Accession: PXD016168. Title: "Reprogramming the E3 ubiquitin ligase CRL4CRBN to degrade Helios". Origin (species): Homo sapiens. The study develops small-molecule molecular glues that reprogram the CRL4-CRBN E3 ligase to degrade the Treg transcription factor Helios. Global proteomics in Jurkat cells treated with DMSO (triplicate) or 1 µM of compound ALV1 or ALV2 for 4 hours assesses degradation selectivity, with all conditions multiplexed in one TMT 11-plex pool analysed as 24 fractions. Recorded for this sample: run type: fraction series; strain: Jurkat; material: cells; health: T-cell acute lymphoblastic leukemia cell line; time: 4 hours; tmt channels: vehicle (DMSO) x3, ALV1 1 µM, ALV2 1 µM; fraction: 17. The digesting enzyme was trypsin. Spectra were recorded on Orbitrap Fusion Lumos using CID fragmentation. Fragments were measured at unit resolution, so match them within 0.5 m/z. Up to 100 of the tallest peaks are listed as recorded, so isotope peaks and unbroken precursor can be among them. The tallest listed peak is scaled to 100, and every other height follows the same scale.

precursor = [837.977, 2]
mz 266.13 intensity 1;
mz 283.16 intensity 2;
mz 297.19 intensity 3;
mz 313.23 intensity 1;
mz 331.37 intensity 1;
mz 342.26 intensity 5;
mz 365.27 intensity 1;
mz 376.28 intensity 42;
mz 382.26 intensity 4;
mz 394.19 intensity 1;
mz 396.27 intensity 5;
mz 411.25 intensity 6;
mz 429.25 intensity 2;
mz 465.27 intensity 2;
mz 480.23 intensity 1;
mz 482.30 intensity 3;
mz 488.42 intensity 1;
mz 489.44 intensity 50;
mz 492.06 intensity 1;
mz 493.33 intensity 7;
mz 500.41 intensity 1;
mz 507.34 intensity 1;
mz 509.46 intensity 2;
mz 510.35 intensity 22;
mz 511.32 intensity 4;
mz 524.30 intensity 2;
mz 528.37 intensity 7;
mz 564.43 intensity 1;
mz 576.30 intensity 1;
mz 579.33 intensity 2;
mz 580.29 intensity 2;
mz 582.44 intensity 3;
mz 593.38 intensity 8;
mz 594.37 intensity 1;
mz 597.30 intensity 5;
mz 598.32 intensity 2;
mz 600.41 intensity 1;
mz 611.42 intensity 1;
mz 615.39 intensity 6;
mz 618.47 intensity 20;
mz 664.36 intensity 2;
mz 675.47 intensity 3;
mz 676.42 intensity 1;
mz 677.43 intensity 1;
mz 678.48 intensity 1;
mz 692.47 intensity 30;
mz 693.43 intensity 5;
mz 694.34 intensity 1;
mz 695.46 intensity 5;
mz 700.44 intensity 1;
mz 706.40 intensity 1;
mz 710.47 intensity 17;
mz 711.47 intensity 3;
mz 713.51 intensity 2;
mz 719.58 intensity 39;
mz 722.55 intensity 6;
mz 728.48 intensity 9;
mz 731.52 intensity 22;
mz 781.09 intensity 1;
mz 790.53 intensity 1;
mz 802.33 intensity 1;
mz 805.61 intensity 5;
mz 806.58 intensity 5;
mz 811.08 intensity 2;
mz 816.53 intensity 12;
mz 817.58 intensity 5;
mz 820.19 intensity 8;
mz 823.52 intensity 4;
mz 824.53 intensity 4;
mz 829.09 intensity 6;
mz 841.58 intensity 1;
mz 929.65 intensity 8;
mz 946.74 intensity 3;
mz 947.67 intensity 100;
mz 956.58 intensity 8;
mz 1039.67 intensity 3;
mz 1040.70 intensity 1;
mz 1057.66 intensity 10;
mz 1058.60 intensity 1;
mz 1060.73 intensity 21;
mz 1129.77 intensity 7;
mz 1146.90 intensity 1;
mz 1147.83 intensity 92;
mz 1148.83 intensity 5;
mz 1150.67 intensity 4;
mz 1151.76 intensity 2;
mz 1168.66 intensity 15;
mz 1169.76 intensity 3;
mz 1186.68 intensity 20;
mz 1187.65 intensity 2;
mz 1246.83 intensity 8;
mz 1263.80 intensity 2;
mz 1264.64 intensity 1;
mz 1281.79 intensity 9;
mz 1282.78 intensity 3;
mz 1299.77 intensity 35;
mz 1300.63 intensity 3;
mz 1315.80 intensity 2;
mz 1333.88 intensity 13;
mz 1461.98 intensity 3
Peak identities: y1 (376.28); y2 (489.44); y3 (618.47); y4 (719.58); y6 (947.67); y7 (1060.73); y8 (1147.83); y9 (1246.83); y10 (1333.88); y11 (1461.98); y11(2+) (731.52); b3 (342.26); b4 (429.25); b5 (528.37); b6 (615.39); b7 (728.48); b9 (956.58); b10 (1057.66); b11 (1186.68); b12 (1299.77); y5-18 (816.53); y6-18 (929.65); y8-18 (1129.77); y11-18(2+) (722.55); b4-18 (411.25); b5-18 (510.35); b6-18 (597.30); b7-18 (710.47); b8-18 (823.52); b8-17 (824.53); b10-18 (1039.67); b11-18 (1168.66); b12-18 (1281.79); prec-18(2+) (829.09); b10+i (1058.60); y8+i (1148.83); b11+i (1187.65); b12+i (1300.63)
Possible sequences:
1) NVQSVSIIDTELK[TMT6plex] 99%
Elemental formula: C70[13C]4H128N17[15N]O25 | Theoretical neutral mass: 1673.9403 Da | Intensity explained: 79% | Bonds covered: 10 of 12 | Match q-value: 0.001 | Organism: Homo sapiens | Observed mass: 1673.939 Da | Order not shown by the fragments: N1-V2, I8-D9